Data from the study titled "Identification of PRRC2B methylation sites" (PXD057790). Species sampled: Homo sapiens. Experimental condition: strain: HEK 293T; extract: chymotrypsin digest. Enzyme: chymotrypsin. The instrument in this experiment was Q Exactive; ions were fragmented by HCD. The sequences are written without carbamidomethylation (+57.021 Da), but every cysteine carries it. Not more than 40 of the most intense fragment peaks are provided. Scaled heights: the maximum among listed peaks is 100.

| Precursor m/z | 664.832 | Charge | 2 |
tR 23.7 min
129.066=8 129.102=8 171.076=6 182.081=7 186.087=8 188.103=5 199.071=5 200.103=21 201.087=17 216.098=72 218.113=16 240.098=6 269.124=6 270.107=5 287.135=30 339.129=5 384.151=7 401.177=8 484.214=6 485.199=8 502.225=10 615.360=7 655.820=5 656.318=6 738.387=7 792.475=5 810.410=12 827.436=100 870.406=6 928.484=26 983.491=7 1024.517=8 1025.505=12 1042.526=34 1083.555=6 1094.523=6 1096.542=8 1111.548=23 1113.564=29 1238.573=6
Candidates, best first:
- TNANTPDRLQQA: almost certain, 99%
Modifications: none | Matched intensity: 91% | Source protein: Chymotrypsinogen A (P00766) | Residues: 147-158 | Measured neutral mass: 1327.649 Da | Specificity: one end was not made by the enzyme | Order not fixed by the main ion series: T1-N2, P6-D7, Q11-A12
Annotated peaks:
129.066=8 [?] 129.102=8 [?] 171.076=6 [?] 182.081=7 [?] 186.087=8 [int(NA)] 188.103=5 [a2] 199.071=5 [b2-NH3] 200.103=21 [y2-H2O] 201.087=17 [y2-NH3] 216.098=72 [b2] 218.113=16 [y2] 240.098=6 [?] 269.124=6 [b3-H2O] 270.107=5 [b3-NH3] 287.135=30 [b3] 339.129=5 [?] 384.151=7 [b4-NH3] 401.177=8 [b4] 484.214=6 [b5-H2O] 485.199=8 [b5-NH3] 502.225=10 [b5] 615.360=7 [y5] 655.820=5 [prec-H2O++] 656.318=6 [prec-NH3++] 738.387=7 [int(PDRLQQ)] 792.475=5 [?] 810.410=12 [y7-NH3] 827.436=100 [y7] 870.406=6 [b8] 928.484=26 [y8] 983.491=7 [b9] 1024.517=8 [y9-H2O] 1025.505=12 [y9-NH3] 1042.526=34 [y9] 1083.555=6 [a10] 1094.523=6 [b10-NH3] 1096.542=8 [y10-NH3] 1111.548=23 [b10] 1113.564=29 [y10] 1238.573=6 [?]